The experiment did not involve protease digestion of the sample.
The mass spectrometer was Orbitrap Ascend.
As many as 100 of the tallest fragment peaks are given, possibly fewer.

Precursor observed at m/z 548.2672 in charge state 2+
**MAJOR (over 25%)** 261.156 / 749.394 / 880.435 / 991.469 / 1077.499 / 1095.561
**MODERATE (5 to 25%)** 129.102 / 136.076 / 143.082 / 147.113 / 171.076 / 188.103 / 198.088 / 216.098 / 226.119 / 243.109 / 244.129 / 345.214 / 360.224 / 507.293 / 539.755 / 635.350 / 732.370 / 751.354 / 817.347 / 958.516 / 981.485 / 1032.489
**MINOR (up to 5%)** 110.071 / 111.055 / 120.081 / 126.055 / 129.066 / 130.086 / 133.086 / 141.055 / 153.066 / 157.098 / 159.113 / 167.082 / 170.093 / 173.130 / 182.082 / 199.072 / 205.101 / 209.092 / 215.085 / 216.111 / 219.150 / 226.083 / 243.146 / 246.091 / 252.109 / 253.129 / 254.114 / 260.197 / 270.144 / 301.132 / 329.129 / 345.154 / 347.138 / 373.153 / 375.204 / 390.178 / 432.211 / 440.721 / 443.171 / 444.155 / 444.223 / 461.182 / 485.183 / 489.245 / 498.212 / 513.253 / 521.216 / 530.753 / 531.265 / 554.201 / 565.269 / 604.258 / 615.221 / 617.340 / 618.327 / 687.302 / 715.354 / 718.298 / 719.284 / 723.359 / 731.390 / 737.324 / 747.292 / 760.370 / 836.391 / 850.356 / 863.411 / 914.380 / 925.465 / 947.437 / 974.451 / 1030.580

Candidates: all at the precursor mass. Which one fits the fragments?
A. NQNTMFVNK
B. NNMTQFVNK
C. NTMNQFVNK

Option C: NTMNQFVNK.

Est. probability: 99%
Annotated peaks:
120.081: imm. F
129.102: y1-H2O+
130.086: y1-NH3+
147.113: y1+
188.103: a2+
198.088: b2-H2O+
199.072: b2-NH3+
216.098: b2+
243.109: int NQ
243.146: y2-H2O+
244.129: y2-NH3+
246.091: int MN
261.156: y2+
329.129: b3-H2O+
347.138: b3+
360.224: y3+
375.204: y6++
390.178: int NQF
432.211: y7-NH3++
440.721: y7++
443.171: b4-H2O+
444.155: b4-NH3+
461.182: b4+
489.245: int NQFV
507.293: y4+
521.216: int MNQF
539.755: precursor-NH3++
618.327: y5-NH3+
635.350: y5+
718.298: b6-H2O+
719.284: b6-NH3+
732.370: y6-NH3+
749.394: y6+
863.411: y7-NH3+
880.435: y7+
981.485: y8+